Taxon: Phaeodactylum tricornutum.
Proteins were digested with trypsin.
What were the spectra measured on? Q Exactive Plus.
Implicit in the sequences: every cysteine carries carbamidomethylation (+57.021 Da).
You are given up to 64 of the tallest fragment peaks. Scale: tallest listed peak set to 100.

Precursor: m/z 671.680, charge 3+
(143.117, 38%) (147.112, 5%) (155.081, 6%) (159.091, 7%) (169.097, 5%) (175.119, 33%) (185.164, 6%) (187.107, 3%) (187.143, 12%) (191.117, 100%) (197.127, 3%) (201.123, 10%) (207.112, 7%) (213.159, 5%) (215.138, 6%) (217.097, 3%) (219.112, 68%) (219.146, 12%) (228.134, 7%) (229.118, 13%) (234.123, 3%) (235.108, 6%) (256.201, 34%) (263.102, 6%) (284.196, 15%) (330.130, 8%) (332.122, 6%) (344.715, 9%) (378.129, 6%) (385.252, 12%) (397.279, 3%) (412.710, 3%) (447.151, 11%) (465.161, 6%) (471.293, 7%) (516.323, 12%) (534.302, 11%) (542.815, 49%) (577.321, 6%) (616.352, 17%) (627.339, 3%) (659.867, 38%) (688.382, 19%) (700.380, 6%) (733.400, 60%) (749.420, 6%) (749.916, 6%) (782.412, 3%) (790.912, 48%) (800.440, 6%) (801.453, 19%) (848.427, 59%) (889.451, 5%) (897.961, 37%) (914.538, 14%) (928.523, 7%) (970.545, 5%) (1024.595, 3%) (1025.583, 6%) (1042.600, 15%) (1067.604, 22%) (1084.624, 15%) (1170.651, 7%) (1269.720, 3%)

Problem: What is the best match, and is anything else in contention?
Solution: AFVDDFSFPGIEFRPLR
Confidence: 0.99

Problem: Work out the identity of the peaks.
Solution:
155.081 → PG internal
175.119 → y1
191.117 → a2
207.112 → FS-CO internal
217.097 → FS-H2O internal
219.112 → b2
235.108 → FS internal
263.102 → DF internal
330.130 → VDD internal
344.715 → y5^2
378.129 → DDF internal
385.252 → y3
465.161 → DDFS internal
534.302 → y9-NH3^2
542.815 → y9^2
616.352 → y10^2
659.867 → y11^2
700.380 → PGIEFR internal
733.400 → y12^2
790.912 → y13^2
800.440 → y6-NH3
848.427 → y14^2
889.451 → y15-NH3^2
897.961 → y15^2
970.545 → y8-NH3
1067.604 → y9-NH3
1084.624 → y9

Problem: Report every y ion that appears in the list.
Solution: y1, y3, y5, y9, y10, y11, y12, y13, y14 and y15.